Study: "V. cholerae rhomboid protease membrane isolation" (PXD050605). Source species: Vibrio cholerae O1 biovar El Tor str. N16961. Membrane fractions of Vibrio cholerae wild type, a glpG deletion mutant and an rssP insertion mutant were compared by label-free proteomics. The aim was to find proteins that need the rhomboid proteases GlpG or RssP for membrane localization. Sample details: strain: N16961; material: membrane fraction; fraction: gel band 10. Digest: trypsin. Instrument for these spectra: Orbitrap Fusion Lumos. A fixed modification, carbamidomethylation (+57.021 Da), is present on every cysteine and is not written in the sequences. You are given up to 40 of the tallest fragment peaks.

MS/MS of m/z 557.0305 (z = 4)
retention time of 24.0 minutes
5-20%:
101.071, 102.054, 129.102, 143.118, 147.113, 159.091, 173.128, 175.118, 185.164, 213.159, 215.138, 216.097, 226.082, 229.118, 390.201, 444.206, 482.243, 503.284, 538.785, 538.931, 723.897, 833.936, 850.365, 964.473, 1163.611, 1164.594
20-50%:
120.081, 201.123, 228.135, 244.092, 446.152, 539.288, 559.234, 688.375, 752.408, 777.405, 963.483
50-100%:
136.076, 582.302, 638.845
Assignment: NESDLYGAVLSLWHHINEK [confident, 99%]
Modifications: none; Elemental formula: C100H149N27O31; Calculated mass: 2224.0913 Da; Error: +0.7 ppm; Cleavages seen: 14 of 18; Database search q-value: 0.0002; Source protein: Uncharacterized protein (VC_1492, Q9KRZ1); Protein positions: 51-69; Taxon: Vibrio cholerae; Observed mass: 2224.093 Da; Order taken from the database: N1-E2, S3-D4, N17-E18
Ions assigned:
102.054: imm E
129.102: y1-18
136.076: imm Y
147.113: y1
159.091: imm W
173.128: int. LS-28
185.164: int. VL-28
201.123: int. LS
213.159: int. VL
216.097: a2
226.082: b2-18
228.135: int. IN
229.118: int. DL
244.092: b2
390.201: y3
446.152: b4
482.243: y7^2
503.284: y4
538.785: y8^2
559.234: b5
582.302: y9^2
638.845: y10^2
688.375: y11^2
723.897: y12^2
752.408: y13^2
777.405: y6
833.936: y14^2
850.365: b8
963.483: y7
1163.611: y9